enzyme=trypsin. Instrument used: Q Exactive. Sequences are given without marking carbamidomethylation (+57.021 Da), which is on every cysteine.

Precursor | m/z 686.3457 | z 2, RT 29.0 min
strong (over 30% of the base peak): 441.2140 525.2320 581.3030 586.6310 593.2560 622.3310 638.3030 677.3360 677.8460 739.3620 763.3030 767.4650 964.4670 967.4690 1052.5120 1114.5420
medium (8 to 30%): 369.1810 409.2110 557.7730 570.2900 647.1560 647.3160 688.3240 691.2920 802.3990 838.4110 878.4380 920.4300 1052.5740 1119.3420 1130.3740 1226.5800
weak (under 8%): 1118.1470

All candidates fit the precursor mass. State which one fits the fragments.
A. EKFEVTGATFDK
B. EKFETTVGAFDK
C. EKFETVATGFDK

A (EKFEVTGATFDK). Matched b and y fragment ions: 7 for A, 4 for B and 5 for C.

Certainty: high, 99%
Explained peaks:
  409.21 y(3)+
  557.77 y(10)++
  581.30 y(5)+
  638.30 y(6)+
  677.34 precursor-H2O++
  739.36 y(7)+
  967.47 y(9)+
  1114.54 y(10)+